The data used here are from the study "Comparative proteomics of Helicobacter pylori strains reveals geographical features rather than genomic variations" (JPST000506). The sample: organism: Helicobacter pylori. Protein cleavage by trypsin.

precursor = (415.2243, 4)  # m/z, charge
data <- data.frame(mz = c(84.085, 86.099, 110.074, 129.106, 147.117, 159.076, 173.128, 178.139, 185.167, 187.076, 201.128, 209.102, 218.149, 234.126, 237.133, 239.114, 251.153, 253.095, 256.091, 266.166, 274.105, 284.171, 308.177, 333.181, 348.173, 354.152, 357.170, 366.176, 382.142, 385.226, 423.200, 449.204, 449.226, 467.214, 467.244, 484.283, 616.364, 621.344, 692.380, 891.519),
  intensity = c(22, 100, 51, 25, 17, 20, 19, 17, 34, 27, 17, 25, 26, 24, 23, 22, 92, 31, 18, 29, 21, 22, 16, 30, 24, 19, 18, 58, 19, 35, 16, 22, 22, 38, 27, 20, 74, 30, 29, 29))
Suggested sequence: LHDTIGESLAHVTHK
Assignment confidence: 0.99
Modified residues: none
Formula: C72H116N22O23
Precursor mass error: +5.9 ppm
Intensity explained: 21%
Bond coverage: 6 of 14
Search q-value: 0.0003
Protein's organism: Helicobacter pylori
Observed mass: 1656.868 Da
Order taken from the database: L1-H2, T4-L9, V12-T13, H14-K15
What each peak is: 251.153 -> b2; 284.171 -> y2; 366.176 -> b3; 484.283 -> y4; 621.344 -> y5; 692.380 -> y6